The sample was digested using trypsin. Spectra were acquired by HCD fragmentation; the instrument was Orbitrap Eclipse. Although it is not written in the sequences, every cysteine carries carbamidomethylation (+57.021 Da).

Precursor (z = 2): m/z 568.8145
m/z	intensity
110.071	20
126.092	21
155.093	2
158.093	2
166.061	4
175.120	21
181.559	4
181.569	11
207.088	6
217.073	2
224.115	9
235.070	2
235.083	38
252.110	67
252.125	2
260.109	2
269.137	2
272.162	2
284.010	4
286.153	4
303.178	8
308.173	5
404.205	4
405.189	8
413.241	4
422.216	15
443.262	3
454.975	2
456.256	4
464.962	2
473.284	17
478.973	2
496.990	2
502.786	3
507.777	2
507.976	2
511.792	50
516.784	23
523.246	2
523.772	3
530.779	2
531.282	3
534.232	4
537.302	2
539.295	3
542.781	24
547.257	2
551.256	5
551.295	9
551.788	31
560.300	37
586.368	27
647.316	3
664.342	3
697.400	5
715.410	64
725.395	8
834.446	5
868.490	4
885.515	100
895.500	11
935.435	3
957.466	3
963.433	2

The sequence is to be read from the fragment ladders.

With m/z 568.8145 and charge 2+, the precursor has a neutral mass of 1135.614 Da.

With water plus a proton (19.018) as the starting point, the y ladder from the C-terminus reads:
y1 175.120: +156.102 = R
y2 303.178: +128.058 = Q
y? 473.284: +170.106 = possibly A + V, or G + L/I (order not shown)
y? 586.368: +113.084 = L/I
y? 715.410: +129.042 = E
y? 885.515: +170.105 = possibly A + V, or G + L/I (order not shown)
The gap from the last y ion to the whole peptide (MH+) is 251.11, which corresponds to possibly H + N (order not shown)

b series, read from the N-terminus, starting from a proton (1.007):
b2 252.110: +251.103 = possibly H + N (order not shown)
b? 422.216: +170.106 = possibly A + V, or G + L/I (order not shown)
b? 551.256: +129.040 = E
b? 664.342: +113.086 = L/I
b? 834.446: +170.104 = possibly A + V, or G + L/I (order not shown)
What is left from the last b ion to MH+ less water: 284.17 = possibly Q + R (order not shown)

These steps get as far as <251.103><170.106>EL<170.104>QR, leaving the gaps open. L stands for leucine or isoleucine, which have the same mass.

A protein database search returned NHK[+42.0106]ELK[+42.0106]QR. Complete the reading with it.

- NH: calculated 251.102, observed 251.103
- K[+42.0106]: calculated 170.106, observed 170.106
- K[+42.0106]: calculated 170.106, observed 170.104
Whole peptide: calculated 1135.610 Da, measured 1135.614.

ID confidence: 90%
Identified fragments: Imm-H 110.071, Imm-K(ac)-NH3 126.092, y1-NH3+ 158.093, y1+ 175.120, a2+ 224.115, b2-NH3+ 235.083, b2+ 252.110, y2-NH3+ 286.153, y2+ 303.178, internal-HK[+42.0106] 308.173, b3-H2O+ 404.205, b3-NH3+ 405.189, internal-K[+42.0106]EL 413.241, b3+ 422.216, y6++ 443.262, y3-NH3+ 456.256, y3+ 473.284, y7-H2O++ 502.786, y7++ 511.792, b4-NH3+ 534.232, b4+ 551.256, prec-NH3++ 560.300, y4+ 586.368, b5-NH3+ 647.316, b5+ 664.342, y5-H2O+ 697.400, y5+ 715.410, b6+ 834.446, y6-NH3+ 868.490, y6+ 885.515